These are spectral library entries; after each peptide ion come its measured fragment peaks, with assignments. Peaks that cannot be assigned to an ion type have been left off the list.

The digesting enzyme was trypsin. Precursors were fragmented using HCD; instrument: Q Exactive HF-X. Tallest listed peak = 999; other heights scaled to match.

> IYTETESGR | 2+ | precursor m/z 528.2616
102.0567, 57 <imm(E)>
136.0776, 689 <imm(Y)>
175.1216, 43 <y1>
231.1005, 52 <int. TE>
249.1631, 627 <a2>
277.1595, 167 <b2>
319.1767, 84 <y3>
381.1807, 83 <y7-H2O++>
448.2253, 54 <y4>
462.7136, 163 <y8-H2O++>
471.7098, 48 <y8++>
519.2486, 73 <p-H2O++>
549.2701, 268 <y5>
678.3173, 157 <y6>
761.3531, 59 <y7-H2O>
779.3624, 999 <y7>
924.4073, 51 <y8-H2O>
942.4168, 213 <y8>
Conf.: very strong

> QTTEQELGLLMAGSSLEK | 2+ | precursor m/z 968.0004
101.0728, 96 <a1>
129.1045, 87 <y1-H2O>
147.1151, 142 <y1>
202.1217, 94 <a2>
212.1060, 136 <b2-H2O>
213.0891, 98 <b2-NH3>
230.1167, 296 <b2>
231.1000, 85 <int. TE>
258.1125, 218 <int. EQ>
258.1482, 79 <y2-H2O>
276.1604, 91 <y2>
359.1606, 91 <int. TEQ>
442.1977, 152 <b4-H2O>
443.1821, 120 <b4-NH3>
460.2119, 142 <b4>
476.2774, 135 <y4>
571.2418, 153 <b5-NH3>
620.3344, 379 <y6>
691.3710, 464 <y7>
700.2866, 336 <b6-NH3>
813.3747, 91 <b7-NH3>
822.4126, 567 <y8>
870.3939, 141 <b8-NH3>
935.4998, 585 <y9>
958.9997, 597 <p-H2O++>
1048.5830, 226 <y10>
1105.6058, 999 <y11>
1218.6837, 508 <y12>
1347.7363, 253 <y13>
1458.7659, 84 <y14-NH3>
1475.7911, 150 <y14>
1705.8995, 99 <y16>
Conf.: very strong

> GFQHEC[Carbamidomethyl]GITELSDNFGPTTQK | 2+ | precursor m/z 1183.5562
101.0728, 113 <imm(Q)>
110.0731, 265 <imm(H)>
177.1048, 72 <a2>
230.1171, 81 <int. TQ>
257.1641, 84 <y2-H2O>
258.1476, 140 <y2-NH3>
267.1120, 153 <int. HE>
275.1754, 150 <y2>
333.1598, 85 <b3>
376.2237, 330 <y3>
442.2258, 312 <a4>
470.2212, 500 <b4>
571.2704, 196 <a5>
574.3271, 577 <y5>
599.2652, 999 <b5>
613.3399, 62 <y6-H2O>
631.3493, 949 <y6>
731.3052, 76 <a6>
759.2978, 487 <b6>
778.4202, 309 <y7>
816.3203, 246 <b7>
892.4637, 625 <y8>
901.4097, 191 <a8>
929.4047, 856 <b8>
1007.4919, 232 <y9>
1008.4823, 134 <y18-H2O++>
1008.9646, 77 <y18-NH3++>
1012.4411, 130 <b9-H2O>
1017.4785, 742 <y18++>
1030.4553, 184 <b9>
1072.5065, 135 <y19-H2O++>
1072.9989, 195 <y19-NH3++>
1081.5048, 134 <y19++>
1094.5249, 634 <y10>
1141.4846, 84 <b10-H2O>
1159.4987, 306 <b10>
1174.5599, 526 <p-H2O++>
1175.0452, 853 <p-NH3++>
1207.6106, 366 <y11>
1272.5851, 443 <b11>
1336.6569, 219 <y12>
1359.6207, 106 <b12>
1437.7048, 623 <y13>
1474.6479, 272 <b13>
1550.7927, 71 <y14>
1588.6909, 136 <b14>
1607.8105, 265 <y15>
1735.7542, 212 <b15>
1767.8458, 330 <y16>
1792.7870, 149 <b16>
1896.8844, 170 <y17>
Conf.: very strong

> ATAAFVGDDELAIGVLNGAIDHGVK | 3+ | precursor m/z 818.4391
120.0826, 320 <imm(F)>
129.1042, 106 <y1-H2O>
145.0990, 194 <a2>
147.1147, 91 <y1>
155.0836, 356 <b2-H2O>
173.0942, 245 <b2>
219.1159, 120 <int. AF>
219.1513, 104 <int. FV-CO>
226.1216, 916 <b3-H2O>
244.1326, 415 <b3>
247.1475, 85 <int. FV>
287.1754, 178 <a4>
290.1540, 213 <int. AAF>
303.2071, 90 <y3>
315.1704, 519 <b4>
389.2237, 83 <int. AAFV>
391.2032, 112 <int. TAAF>
434.2462, 174 <a5>
440.2674, 281 <y4>
444.2294, 211 <b5-H2O>
462.2397, 248 <b5>
543.2985, 149 <b6-H2O>
555.2953, 156 <y5>
668.3848, 78 <y6>
796.4410, 250 <y8>
910.4865, 368 <y9>
938.4891, 81 <y19-NH3++>
947.0018, 547 <y19++>
996.5363, 418 <y20++>
1023.5706, 476 <y10>
1070.0701, 263 <y21++>
1105.5956, 96 <y22++>
1122.6433, 155 <y11>
1162.6390, 97 <y12-NH3>
1179.6625, 999 <y12>
1292.7491, 311 <y13>
1363.7910, 250 <y14>
Conf.: very strong